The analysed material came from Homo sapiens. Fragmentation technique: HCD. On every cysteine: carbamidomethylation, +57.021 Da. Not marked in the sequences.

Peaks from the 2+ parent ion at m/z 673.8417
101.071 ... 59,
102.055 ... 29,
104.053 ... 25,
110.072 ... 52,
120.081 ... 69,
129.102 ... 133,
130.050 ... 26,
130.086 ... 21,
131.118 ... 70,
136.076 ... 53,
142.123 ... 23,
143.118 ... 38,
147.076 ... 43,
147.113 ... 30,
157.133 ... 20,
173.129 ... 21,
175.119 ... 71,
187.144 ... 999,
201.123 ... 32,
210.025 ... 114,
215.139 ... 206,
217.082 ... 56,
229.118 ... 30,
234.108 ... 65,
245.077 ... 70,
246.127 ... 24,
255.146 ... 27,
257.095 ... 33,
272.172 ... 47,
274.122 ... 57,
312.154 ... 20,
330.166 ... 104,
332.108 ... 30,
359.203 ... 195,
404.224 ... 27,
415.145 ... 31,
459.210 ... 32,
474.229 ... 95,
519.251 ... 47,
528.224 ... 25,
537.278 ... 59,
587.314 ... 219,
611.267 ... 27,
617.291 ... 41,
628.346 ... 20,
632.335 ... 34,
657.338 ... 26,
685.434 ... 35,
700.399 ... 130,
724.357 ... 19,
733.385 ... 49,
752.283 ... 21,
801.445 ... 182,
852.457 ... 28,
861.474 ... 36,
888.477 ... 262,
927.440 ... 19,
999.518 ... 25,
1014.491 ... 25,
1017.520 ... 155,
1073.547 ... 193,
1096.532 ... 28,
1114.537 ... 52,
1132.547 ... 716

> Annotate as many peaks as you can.
102.055,imm. E
175.119,y1
187.144,a2
201.123,internal-IN(deam)-28
215.139,b2
217.082,internal-ES
229.118,internal-IN(deam)
245.077,internal-N(deam)E
255.146,y2-17
272.172,y2
312.154,b3-18
330.166,b3
332.108,internal-N(deam)ES
359.203,y3
459.210,b4
474.229,y4
528.224,b5-18
587.314,y5
700.399,y6
801.445,y7
888.477,y8
999.518,y9-18
1017.520,y9
1114.537,y10-18
1132.547,y10

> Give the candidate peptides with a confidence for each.
1. TIN(deam)ESTIIDSPR, probability 0.99

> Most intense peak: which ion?
That peak, m/z 187.144, is a2: the first 2 residues (TI), charge 1+, minus CO.

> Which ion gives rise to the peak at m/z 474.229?
The peak at m/z 474.229 belongs to y4, i.e. the last 4 residues (DSPR), charge 1+.

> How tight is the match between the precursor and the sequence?
Error -2.7 ppm vs. calculated m/z 673.8435.

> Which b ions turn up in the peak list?
b2, b3 and b4.